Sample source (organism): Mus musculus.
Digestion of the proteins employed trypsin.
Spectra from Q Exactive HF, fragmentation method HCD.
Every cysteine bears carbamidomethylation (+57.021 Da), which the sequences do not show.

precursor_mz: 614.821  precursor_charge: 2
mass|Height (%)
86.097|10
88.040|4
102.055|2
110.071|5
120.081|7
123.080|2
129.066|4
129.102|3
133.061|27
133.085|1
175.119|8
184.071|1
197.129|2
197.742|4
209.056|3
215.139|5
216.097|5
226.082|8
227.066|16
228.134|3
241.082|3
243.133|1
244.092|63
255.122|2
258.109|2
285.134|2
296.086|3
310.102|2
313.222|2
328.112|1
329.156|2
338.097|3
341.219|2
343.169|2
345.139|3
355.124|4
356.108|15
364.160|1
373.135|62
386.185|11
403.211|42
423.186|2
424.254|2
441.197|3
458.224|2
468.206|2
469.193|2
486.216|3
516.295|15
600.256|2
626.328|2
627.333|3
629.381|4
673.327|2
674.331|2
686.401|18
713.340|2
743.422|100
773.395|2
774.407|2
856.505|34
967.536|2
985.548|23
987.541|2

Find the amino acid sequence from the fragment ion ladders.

With a charge of 2+, the precursor at m/z 614.821 amounts to 1227.627 Da as a neutral molecule.

y series, reading in from the C-terminus, initial value water plus a proton (19.018):
y1 175.119: +156.101 = R
y3 403.211: +228.092 = possibly D + L/I, or E + V, or M + P, or N + N (order not shown)
y4 516.295: +113.084 = L/I
y5 629.381: +113.086 = L/I
y6 686.401: +57.020 = G
y7 743.422: +57.021 = G
y8 856.505: +113.083 = L/I
y9 985.548: +129.043 = E
From the final y ion to the whole peptide (MH+): 243.09 = possibly D + Q, or E + N, or G + W (order not shown)

b ladder (N-terminus first), start = proton (1.007):
b2 244.092: +243.085 = possibly D + Q, or E + N, or G + W (order not shown)
b3 373.135: +129.043 = E
b4 486.216: +113.081 = L/I
b 600.256: +114.040 = a gap consistent with N, or G + G
b 713.340: +113.084 = L/I

So far the sequence reads <243.085>ELGGLL<228.092>R, with masses in place of the unread parts. Read L as L or I.

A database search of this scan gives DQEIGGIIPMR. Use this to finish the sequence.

The gap of 243.085 is DQ, calculated 243.086.
The gap of 228.092 is PM, calculated 228.093.
Calculated mass 1227.628 Da; observed 1227.627 Da.

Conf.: 0.99
Labelled peaks: 743.422 is y7+ | 244.092 is b2+ | 373.135 is b3+ | 403.211 is y3+ | 856.505 is y8+ | 985.548 is y9+ | 686.401 is y6+ | 227.066 is b2-NH3+ | 356.108 is b3-NH3+ | 516.295 is y4+ | 386.185 is y3-NH3+ | 86.097 is Imm-L/I | 226.082 is b2-H2O+ | 175.119 is y1+ | 215.139 is internal EI-CO | 216.097 is a2+ | 629.381 is y5+ | 355.124 is b3-H2O+ | 88.040 is a1+ | 228.134 is internal IGG | 345.139 is a3+ | 486.216 is b4+ | 469.193 is b4-NH3+ | 967.536 is y9-H2O+ | 458.224 is a4+ | 258.109 is internal QE | 341.219 is internal IGGI | 713.340 is b7+ | 102.055 is Imm-E | 600.256 is b6+ | 468.206 is b4-H2O+ | 243.133 is internal EI